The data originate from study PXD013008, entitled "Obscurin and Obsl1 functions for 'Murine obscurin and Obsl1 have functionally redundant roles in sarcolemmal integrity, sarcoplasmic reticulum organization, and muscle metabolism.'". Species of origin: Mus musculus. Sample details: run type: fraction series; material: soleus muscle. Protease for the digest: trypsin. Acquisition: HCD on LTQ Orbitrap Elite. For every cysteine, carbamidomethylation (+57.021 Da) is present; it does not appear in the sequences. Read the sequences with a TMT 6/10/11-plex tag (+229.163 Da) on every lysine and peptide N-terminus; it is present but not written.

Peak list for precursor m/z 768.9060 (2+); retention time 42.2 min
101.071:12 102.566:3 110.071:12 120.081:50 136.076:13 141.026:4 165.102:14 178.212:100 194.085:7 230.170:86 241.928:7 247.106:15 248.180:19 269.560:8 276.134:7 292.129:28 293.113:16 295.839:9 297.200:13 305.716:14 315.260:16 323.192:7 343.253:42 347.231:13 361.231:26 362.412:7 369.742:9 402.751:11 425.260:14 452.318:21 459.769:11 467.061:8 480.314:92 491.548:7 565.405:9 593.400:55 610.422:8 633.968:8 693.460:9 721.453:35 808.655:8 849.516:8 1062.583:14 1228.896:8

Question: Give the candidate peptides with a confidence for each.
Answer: LHLQQSGSFQY
Match probability: 0.98

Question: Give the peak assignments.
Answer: 343.253 b1 +L | 480.314 b2 +H | 593.400 b3 +L | 721.453 b4 +Q | 849.516 b5 +Q | 425.260 b5^2+ | 292.129 y2-H2O | 293.113 y2-NH3 | 459.769 b6-H2O^2+ | 1062.583 b8-H2O | 315.260 a1 | 452.318 a2 | 565.405 a3 | 693.460 a4 | 276.134 int FQ | 101.071 immonium Q | 110.071 immonium H | 120.081 immonium F | 136.076 immonium Y | 230.170 tag ion

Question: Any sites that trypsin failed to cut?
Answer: No, none.

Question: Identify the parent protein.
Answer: Glycogen debranching enzyme (Agl, F8VPN4), residues 83 to 93.

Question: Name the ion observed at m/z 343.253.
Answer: m/z 343.253 is assigned as b1, that is, the first residue (L), charge 1+.